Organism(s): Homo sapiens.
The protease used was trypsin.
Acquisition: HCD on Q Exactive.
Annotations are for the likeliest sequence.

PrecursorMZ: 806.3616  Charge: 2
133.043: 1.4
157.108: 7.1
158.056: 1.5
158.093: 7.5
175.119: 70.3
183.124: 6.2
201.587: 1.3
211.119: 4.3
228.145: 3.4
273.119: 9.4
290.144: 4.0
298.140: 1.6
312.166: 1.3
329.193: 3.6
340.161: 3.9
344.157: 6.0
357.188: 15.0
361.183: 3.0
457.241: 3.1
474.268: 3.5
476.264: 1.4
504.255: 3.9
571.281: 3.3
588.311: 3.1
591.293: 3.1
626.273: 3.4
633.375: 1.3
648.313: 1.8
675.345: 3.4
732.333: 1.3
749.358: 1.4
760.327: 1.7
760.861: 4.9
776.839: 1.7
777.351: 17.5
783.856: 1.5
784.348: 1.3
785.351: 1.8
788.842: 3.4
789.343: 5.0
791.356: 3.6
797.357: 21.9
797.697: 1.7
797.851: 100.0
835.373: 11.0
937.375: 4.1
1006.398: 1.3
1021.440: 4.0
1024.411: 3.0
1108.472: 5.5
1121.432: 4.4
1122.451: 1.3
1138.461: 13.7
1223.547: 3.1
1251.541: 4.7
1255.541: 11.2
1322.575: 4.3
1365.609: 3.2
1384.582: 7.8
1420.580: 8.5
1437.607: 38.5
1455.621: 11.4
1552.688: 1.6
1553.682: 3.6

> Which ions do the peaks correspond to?
y1 +R at 175.119, y2 +D at 290.144, y3 +A at 361.183, y4 +L at 474.268, y5 +N at 588.311, y6 +S at 675.345, y7 +C[+57.0215] at 835.373, y9 +GE at 1021.440, y10 +S at 1108.472, y11 +F at 1255.541, y12 +E at 1384.582, y13 +A at 1455.621, b2 +RA at 228.145, b3 +E at 357.188, b4 +F at 504.255, b5 +S at 591.293, b6 +G at 648.313, b7 +E at 777.351, b8 +C[+57.0215] at 937.375, b9 +S at 1024.411, b10 +N at 1138.461, b11 +L at 1251.541, b11^2 at 626.273, b12 +A at 1322.575, b13 +D at 1437.607, y1-H2O at 157.108, y1-NH3 at 158.093, y2-NH3 at 273.119, y3-NH3 at 344.157, y4-NH3 at 457.241, y5-NH3 at 571.281, b2-NH3 at 211.119, b3-NH3 at 340.161, b7-NH3 at 760.327, b9-H2O at 1006.398, b10-NH3 at 1121.432, b13-NH3 at 1420.580, a3 at 329.193, a4 at 476.264, a7 at 749.358, a11 at 1223.547, precursor-H2O^2 at 797.357, precursor-NH3^2 at 797.851, C(cam) immonium at 133.043

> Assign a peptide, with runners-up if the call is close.
RAEFSGEC[+57.0215]SNLADR - 99%

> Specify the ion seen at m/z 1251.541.
The peak at m/z 1251.541 belongs to b11, i.e. the first 11 residues (RAEFSGECSNL), charge 1+.

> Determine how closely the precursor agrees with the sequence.
The theoretical value, m/z 806.3626, yields a relative error of -1.3 ppm.

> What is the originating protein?
Beta-crystallin B1 (CRYBB1, P53674), residues 73 to 86.